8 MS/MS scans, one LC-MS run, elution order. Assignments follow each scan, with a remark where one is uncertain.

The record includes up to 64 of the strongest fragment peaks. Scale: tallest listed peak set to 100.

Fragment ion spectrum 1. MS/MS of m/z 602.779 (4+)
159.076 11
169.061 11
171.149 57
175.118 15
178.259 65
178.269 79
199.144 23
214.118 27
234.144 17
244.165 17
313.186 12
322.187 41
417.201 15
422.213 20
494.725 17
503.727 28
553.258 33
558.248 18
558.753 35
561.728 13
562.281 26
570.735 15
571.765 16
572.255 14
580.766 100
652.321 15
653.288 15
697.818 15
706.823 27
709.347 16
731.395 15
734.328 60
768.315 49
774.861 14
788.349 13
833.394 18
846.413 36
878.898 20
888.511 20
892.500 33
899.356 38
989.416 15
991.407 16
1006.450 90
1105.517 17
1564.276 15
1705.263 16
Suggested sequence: HQGVMVGMGQK(+57.02)DSYVGDEAQSK (0.30); alternatively HQGVMVGM(+57.02)GQKDSYVGDEAQSK (0.05)
Peaks accounted for for the leading candidate:
ion	m/z
y2	234.144
y8^2	417.201
b4	422.213
b5	553.258
y5	562.281
b6	652.321
b13-H2O^2	697.818
b13^2	706.823
b7	709.347
y7	734.328
b14^2	788.349
y8	833.394
y16^2	878.898

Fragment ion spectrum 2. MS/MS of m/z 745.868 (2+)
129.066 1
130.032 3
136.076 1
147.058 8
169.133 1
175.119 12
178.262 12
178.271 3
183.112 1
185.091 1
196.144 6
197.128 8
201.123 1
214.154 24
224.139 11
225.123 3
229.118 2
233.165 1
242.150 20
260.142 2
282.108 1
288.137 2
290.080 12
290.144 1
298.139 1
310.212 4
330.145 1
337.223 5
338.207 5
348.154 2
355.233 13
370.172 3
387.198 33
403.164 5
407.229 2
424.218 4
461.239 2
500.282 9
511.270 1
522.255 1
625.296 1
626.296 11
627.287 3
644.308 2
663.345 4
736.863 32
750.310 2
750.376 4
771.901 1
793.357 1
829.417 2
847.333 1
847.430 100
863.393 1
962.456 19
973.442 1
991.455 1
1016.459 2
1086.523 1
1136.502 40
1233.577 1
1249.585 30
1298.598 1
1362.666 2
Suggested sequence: QLIC(+71.04)DPSYIPDR (0.90)
Peaks accounted for:
ion	m/z
Y immonium	136.076
y1	175.119
internal-PS	185.091
a2	214.154
b2-H2O	224.139
b2-NH3	225.123
b2	242.150
internal-IC(+71.04)-CO	260.142
internal-IC(+71.04)	288.137
internal-C(+71.04)D	290.080
y2	290.144
internal-PSY-H2O	330.145
b3-H2O	337.223
b3-NH3	338.207
internal-PSY	348.154
b3	355.233
y3-NH3	370.172
y3	387.198
internal-IC(+71.04)D	403.164
y7^2	424.218
internal-PSYI	461.239
y4	500.282
b4-H2O	511.270
y10^2	625.296
b5-H2O	626.296
b5	644.308
y5	663.345
p-H2O^2	736.863
y6	750.376
y7-H2O	829.417
y7	847.430
y8	962.456
b8-H2O	973.442
b8	991.455
b9-H2O	1086.523
y9	1136.502
y10	1249.585
b11-H2O	1298.598
y11	1362.666

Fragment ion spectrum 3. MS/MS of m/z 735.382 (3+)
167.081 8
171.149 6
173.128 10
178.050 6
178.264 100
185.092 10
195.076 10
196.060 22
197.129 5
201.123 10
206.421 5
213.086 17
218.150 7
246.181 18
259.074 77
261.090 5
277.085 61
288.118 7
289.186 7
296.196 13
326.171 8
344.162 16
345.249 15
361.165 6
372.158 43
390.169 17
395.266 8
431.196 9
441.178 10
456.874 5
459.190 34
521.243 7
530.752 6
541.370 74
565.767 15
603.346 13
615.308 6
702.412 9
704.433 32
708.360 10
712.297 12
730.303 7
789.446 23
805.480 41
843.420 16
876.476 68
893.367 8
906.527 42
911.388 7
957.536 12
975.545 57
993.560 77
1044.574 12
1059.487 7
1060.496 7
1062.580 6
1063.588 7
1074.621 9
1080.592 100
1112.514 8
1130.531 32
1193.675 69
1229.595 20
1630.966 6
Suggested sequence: TKEQAN(+0.98)AVSEAVVSSVNTVAAK (0.75); alternatively TKEQ(+0.98)ANAVSEAVVSSVNTVAAK (0.15)
Peaks accounted for for the leading candidate:
ion	m/z
y2-NH3	201.123
y2	218.150
internal-SEA	288.118
y3	289.186
b10-H2O^2	521.243
b11^2	565.767
y6	603.346
b12^2	615.308
y7	702.412
b14^2	708.360
y8	789.446
b8	843.420
y9	876.476
y10-H2O	957.536
y10	975.545
b10	1059.487
b10+i	1060.496
y11	1074.621
b11-H2O	1112.514
b11	1130.531
b12	1229.595

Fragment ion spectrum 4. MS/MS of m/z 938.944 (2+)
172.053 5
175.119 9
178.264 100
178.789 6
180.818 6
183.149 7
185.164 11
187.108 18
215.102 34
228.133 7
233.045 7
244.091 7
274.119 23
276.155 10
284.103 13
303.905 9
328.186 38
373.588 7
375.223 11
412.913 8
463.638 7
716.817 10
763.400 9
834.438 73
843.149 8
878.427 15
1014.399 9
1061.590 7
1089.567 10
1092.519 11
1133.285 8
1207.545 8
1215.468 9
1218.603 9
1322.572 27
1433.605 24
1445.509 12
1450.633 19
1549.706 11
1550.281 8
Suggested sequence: DVIVQDDDVDC(+71.04)TLVEK (0.70)
Peaks accounted for:
ion	m/z
a2	187.108
b2	215.102
y2	276.155
b3	328.186
y3	375.223
y12-H2O^2	716.817
y6	763.400
y7	878.427
y9	1092.519
y10	1207.545
y11	1322.572
y12-NH3	1433.605
y12	1450.633
y13	1549.706

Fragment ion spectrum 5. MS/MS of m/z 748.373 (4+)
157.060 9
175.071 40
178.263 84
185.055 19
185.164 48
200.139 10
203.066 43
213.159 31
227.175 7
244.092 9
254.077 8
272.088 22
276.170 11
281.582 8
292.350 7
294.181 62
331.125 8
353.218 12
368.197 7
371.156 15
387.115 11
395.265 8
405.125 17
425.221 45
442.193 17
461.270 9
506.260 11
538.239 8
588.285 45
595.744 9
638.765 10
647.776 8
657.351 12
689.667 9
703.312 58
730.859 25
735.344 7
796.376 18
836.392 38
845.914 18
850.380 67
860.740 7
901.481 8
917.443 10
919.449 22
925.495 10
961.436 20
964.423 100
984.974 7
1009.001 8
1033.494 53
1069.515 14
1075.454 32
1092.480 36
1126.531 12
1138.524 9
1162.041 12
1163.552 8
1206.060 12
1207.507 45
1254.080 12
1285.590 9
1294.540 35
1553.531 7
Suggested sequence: VIISAPSADAPMFVMGVNH(+57.02)EKYDNSLK (0.15); alternatively VIISAPSADAPMFVMGVNHEK(+57.02)YDNSLK (0.15)
Peaks accounted for for the leading candidate:
ion	m/z
a2	185.164
b2	213.159
internal-PSAD	371.156
b4-H2O	395.265
y7-H2O^2	425.221
internal-PSADA	442.193
y4	461.270
y12^2	730.859
y13^2	796.376
y22^3	836.392
y14^2	845.914
y15^2	919.449
b10	925.495
y16^2	984.974
y17^2	1033.494
y19^2	1126.531
y20^2	1162.041
y22^2	1254.080

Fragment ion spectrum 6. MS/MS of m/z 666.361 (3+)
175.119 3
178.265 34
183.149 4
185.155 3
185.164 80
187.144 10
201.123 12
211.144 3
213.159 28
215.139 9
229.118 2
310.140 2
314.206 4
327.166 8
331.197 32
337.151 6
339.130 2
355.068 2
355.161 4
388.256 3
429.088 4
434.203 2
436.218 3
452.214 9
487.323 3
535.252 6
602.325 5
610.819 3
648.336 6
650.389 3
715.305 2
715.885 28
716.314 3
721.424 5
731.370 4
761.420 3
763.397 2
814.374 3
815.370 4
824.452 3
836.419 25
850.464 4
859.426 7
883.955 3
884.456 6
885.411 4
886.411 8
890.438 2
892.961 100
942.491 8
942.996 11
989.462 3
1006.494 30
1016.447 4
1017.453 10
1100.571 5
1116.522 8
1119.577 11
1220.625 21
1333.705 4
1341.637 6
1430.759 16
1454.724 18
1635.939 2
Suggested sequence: LVIN(-17.03)GSPITIFQERDPSK (0.70)
Peaks accounted for:
ion	m/z
internal-PI-CO	183.149
a2	185.164
internal-IT-CO	187.144
internal-PI	211.144
b2	213.159
internal-IT	215.139
y3	331.197
internal-N(-17.03)GSP	339.130
internal-IN(-17.03)GS	355.161
y5	602.325
y10^2	610.819
y12^2	715.885
y6	731.370
y15^2	836.419
y7	859.426
y16-H2O^2	883.955
y16-NH3^2	884.456
y16^2	892.961
y17^2	942.491
y17^2+i	942.996
y8-NH3	989.462
y8	1006.494
y9	1119.577
y10	1220.625
y11	1333.705
y12	1430.759

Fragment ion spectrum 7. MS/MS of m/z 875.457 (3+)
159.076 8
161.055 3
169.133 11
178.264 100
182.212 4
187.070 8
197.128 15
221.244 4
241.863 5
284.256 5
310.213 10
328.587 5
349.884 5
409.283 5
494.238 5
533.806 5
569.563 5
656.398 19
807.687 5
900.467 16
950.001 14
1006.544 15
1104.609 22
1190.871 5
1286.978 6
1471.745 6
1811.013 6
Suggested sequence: GEETPVIVGSALC(+57.02)ALEGRD(+14.02)PELGLK (0.15); alternatively GEETPVIVGSALC(+57.02)ALE(+14.02)GRDPELGLK (0.15); alternatively GEETPVIVGSALC(+57.02)ALEGR(+14.02)DPELGLK (0.10)
Peaks accounted for for the leading candidate:
ion	m/z
a2	159.076
b2	187.070
internal-PVI	310.213
internal-PVIV	409.283
y6	656.398
y17^2	900.467
y18^2	950.001
y19^2	1006.544
y21^2	1104.609
y13	1471.745

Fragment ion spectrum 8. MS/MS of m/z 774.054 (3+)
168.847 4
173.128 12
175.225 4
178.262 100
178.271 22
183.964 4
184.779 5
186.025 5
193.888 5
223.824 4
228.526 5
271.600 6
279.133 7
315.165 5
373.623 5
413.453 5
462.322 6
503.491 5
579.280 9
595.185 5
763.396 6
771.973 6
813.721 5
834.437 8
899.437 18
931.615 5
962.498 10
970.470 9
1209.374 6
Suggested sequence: no peptide assigned

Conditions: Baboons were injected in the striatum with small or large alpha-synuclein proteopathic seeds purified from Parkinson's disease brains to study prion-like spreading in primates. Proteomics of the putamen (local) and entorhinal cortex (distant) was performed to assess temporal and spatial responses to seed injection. Recorded for this sample: organism: Papio (baboon). enzyme=trypsin. The fragmentation method was HCD, and the measurements were made on Orbitrap Fusion Lumos.